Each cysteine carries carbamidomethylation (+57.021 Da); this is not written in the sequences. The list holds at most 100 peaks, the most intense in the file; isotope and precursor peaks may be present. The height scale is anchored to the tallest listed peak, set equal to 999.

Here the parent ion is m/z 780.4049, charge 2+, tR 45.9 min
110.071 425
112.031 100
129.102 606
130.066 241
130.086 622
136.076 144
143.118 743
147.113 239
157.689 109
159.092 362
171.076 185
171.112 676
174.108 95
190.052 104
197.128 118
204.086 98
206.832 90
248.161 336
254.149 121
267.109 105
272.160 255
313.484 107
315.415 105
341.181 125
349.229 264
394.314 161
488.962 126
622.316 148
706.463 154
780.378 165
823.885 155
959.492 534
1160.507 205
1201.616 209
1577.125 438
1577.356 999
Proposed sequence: AVTSLEHSISTWTK (99%)
Molecular formula: C69H110N18O23
Calculated mass: 1558.7991 Da
Precursor error: -2.5 ppm
Bonds covered: 7 of 13
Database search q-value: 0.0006
From protein: Signal recognition particle subunit SRP68 (G4VPU6)
Protein's organism: Schistosoma mansoni
Stretches of unproven order: A1-V2, L5-E6, H7-I9, S10-W12
Marked peaks:
147.113 → y1
248.161 → y2
622.316 → y5
959.492 → y8
1201.616 → y10
171.112 → b2
272.160 → b3
129.102 → y1-H2O
130.086 → y1-NH3
254.149 → b3-H2O
341.181 → b4-H2O
143.118 → a2
267.109 → int EH
110.071 → imm(H)
159.092 → imm(W)

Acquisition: Sample from Schistosoma mansoni. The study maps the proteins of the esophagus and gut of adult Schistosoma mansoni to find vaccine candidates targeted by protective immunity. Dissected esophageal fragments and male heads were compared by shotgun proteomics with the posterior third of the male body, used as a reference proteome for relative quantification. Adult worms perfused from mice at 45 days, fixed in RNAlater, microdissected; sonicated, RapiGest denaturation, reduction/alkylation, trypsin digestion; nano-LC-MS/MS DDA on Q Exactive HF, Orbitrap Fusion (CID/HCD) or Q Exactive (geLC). The proteins had been digested by trypsin.